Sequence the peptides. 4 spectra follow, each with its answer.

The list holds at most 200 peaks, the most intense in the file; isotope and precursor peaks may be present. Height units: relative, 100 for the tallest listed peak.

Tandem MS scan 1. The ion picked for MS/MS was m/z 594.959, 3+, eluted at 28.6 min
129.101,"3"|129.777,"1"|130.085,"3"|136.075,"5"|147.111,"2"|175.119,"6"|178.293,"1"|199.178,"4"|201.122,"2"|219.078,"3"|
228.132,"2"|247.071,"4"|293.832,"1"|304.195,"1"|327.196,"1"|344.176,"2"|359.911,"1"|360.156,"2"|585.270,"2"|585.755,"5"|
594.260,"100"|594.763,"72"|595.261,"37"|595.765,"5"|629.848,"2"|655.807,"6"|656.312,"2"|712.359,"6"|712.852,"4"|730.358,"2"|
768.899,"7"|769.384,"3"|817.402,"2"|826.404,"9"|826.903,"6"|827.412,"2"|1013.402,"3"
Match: MDLIEEDKREETFK
Confidence: good, 90%
Not ruled out: n/a
Intensity explained: 17%
Protein match: GTP-binding protein (raga-1, Q22743)
Precursor neutral mass: 1781.855 Da
Annotation: 147.111 y1, 655.807 y10++, 712.359 y11++, 768.899 y12++, 826.404 y13++, 247.071 b2, 360.156 b3, 129.101 y1-H2O, 130.085 y1-NH3, 817.402 y13-H2O++, 219.078 a2, 656.312 y10++ iso1, 826.903 y13++ iso1

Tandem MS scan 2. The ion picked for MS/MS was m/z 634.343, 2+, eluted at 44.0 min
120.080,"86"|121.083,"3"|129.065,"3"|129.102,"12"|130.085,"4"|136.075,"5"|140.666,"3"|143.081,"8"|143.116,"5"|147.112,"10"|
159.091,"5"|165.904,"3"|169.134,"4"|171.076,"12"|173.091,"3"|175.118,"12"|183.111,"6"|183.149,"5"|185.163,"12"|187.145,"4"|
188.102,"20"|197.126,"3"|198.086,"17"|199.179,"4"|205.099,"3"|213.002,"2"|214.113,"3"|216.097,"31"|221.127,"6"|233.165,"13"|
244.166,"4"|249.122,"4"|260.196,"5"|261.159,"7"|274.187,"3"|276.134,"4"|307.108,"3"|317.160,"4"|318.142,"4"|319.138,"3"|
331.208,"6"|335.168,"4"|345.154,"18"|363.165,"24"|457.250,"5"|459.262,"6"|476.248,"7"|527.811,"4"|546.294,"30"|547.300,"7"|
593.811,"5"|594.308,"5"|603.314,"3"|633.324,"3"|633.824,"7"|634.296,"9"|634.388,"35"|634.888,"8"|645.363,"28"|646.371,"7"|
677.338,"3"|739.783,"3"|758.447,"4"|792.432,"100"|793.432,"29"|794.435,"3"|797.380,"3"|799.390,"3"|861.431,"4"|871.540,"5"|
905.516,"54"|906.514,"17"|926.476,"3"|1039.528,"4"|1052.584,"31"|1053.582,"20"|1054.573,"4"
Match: NTFIFVSQGVR
Confidence: firm, 99%
Not ruled out: n/a
Intensity explained: 69%
Protein match: SET domain-containing protein 3 (set-3, P34318)
Precursor neutral mass: 1266.671 Da
Annotation: 175.118 y1, 274.187 y2, 331.208 y3, 459.262 y4, 546.294 y5, 645.363 y6, 792.432 y7, 905.516 y8, 1052.584 y9, 216.097 b2, 363.165 b3, 476.248 b4, 198.086 b2-H2O, 345.154 b3-H2O, 188.102 a2, 335.168 a3, 221.127 int. TF-CO, 233.165 int. FI-CO, 249.122 int. TF, 261.159 int. FI, 120.080 F immonium, 121.083 F immonium iso1, 547.300 y5 iso1, 646.371 y6 iso1, 793.432 y7 iso1, 794.435 y7 iso2, 906.514 y8 iso1, 1053.582 y9 iso1

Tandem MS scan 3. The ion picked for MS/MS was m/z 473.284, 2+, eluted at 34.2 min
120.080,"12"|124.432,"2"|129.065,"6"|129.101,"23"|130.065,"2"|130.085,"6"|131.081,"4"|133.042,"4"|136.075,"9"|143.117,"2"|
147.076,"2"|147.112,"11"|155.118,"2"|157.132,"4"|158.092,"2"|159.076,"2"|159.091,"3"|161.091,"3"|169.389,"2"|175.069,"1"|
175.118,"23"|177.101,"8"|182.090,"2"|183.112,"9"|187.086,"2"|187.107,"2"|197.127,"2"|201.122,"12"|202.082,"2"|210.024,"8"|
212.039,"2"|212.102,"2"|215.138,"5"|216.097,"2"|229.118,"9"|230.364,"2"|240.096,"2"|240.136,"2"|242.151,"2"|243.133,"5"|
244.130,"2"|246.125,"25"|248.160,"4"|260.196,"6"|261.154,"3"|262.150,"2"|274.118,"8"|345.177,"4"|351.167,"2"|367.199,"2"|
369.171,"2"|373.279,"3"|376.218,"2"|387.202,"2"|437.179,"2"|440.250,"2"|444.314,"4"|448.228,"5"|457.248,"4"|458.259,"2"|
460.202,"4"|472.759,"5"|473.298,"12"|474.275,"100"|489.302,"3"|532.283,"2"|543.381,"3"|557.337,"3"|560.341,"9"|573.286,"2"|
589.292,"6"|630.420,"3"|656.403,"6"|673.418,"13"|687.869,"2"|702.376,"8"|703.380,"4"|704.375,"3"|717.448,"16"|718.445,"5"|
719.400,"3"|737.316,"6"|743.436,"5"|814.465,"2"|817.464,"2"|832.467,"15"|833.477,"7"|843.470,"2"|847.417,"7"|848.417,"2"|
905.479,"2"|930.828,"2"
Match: LDSSVAILK
Confidence: firm, 99%
Not ruled out: n/a
Intensity explained: 24%
Protein match: Uncharacterized protein hal-3 (hal-3, Q10006)
Precursor neutral mass: 944.553 Da
Annotation: 147.112 y1, 260.196 y2, 373.279 y3, 444.314 y4, 543.381 y5, 630.420 y6, 717.448 y7, 832.467 y8, 229.118 b2, 573.286 b6, 129.101 y1-H2O, 130.085 y1-NH3, 814.465 y8-H2O, 201.122 a2, 345.177 int. SSVA, 718.445 y7 iso1, 833.477 y8 iso1

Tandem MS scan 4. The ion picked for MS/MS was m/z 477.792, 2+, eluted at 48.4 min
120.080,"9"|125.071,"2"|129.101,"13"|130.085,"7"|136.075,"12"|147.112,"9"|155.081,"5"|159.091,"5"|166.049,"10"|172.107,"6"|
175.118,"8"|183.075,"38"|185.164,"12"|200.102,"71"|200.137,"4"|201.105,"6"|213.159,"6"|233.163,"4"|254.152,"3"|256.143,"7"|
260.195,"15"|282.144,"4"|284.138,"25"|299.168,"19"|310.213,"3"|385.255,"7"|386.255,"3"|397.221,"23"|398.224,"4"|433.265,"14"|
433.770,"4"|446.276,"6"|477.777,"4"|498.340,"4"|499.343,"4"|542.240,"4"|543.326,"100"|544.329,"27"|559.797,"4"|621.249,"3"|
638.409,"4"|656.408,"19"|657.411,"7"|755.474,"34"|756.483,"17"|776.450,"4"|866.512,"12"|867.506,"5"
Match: AQVIPWLK
Confidence: firm, 99%
Not ruled out: n/a
Intensity explained: 80%
Protein match: TOG domain-containing protein (gcn-1, B3CJ34)
Precursor neutral mass: 953.569 Da
Annotation: 147.112 y1, 260.195 y2, 446.276 y3, 543.326 y4, 656.408 y5, 755.474 y6, 200.102 b2, 299.168 b3, 129.101 y1-H2O, 130.085 y1-NH3, 866.512 y7-NH3, 183.075 b2-NH3, 282.144 b3-NH3, 172.107 a2, 185.164 int. VI-CO, 213.159 int. VI, 256.143 int. PW-CO, 284.138 int. PW, 397.221 int. IPW, 159.091 W immonium, 201.105 b2 iso1, 398.224 int. IPW iso1, 544.329 y4 iso1, 657.411 y5 iso1, 756.483 y6 iso1

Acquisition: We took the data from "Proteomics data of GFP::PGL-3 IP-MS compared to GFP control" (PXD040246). Species: Caenorhabditis elegans. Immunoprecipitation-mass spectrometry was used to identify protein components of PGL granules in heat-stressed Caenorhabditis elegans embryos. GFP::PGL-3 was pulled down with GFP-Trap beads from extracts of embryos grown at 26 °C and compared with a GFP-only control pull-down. Conditions of this sample: material: embryos; treatment: heat stress (26 °C); extract: GFP-Trap immunoprecipitation. Proteolytic enzyme: trypsin. Instrument: Orbitrap Exploris 480 (fragmentation by HCD).